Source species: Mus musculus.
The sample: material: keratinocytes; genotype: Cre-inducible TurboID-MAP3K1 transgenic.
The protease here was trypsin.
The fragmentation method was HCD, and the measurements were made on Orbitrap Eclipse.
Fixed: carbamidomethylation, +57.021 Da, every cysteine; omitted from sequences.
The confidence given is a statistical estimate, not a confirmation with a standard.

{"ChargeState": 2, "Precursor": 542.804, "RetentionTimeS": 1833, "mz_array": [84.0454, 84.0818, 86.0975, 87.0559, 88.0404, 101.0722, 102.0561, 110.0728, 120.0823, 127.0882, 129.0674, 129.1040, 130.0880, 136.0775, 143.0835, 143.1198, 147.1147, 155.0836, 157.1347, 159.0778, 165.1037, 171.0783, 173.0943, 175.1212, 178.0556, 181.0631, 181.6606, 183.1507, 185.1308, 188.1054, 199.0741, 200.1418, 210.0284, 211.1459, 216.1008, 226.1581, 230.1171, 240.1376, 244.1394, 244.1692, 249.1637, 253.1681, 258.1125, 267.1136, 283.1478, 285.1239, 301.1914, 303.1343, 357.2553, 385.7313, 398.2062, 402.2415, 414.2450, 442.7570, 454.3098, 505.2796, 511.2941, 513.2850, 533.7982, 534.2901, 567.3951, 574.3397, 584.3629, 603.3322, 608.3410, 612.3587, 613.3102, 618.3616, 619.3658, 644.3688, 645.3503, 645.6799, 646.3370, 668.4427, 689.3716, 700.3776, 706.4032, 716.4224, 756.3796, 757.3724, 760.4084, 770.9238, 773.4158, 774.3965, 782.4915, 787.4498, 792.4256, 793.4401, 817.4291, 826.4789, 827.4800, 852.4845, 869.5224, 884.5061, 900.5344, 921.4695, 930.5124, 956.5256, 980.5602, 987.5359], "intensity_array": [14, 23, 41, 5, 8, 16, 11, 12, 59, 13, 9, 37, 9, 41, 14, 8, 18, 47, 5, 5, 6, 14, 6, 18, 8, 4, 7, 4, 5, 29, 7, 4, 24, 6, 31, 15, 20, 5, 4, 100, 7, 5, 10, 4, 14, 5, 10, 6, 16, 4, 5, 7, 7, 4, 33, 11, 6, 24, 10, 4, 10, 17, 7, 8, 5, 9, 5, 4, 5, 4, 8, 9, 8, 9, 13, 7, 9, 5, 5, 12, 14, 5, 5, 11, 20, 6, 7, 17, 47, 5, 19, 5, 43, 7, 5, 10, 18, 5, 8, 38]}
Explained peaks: 147.1147 (y(1)), 244.1692 (y(2)), 357.2553 (y(3)), 454.3098 (y(4)), 567.3951 (y(5)), 668.4427 (y(6)), 782.4915 (y(7)), 869.5224 (y(8)), 216.1008 (b(2)), 303.1343 (b(3)), 129.1040 (y(1)-H2O), 130.0880 (y(1)-NH3), 226.1581 (y(2)-H2O), 199.0741 (b(2)-NH3), 285.1239 (b(3)-H2O), 87.0559 (a(1)), 188.1054 (a(2)), 84.0818 (imm K-NH3), 86.0975 (imm L/I)
What it could be:
- NTSNTLPIPK: 0.99
Modifications: none | Elemental formula: C47H81N13O16 | Matched intensity: 34% | Bond coverage: 8 of 9 | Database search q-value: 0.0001 | Neutral mass: 1083.593 Da | Residues whose order the peaks leave open: N1-T2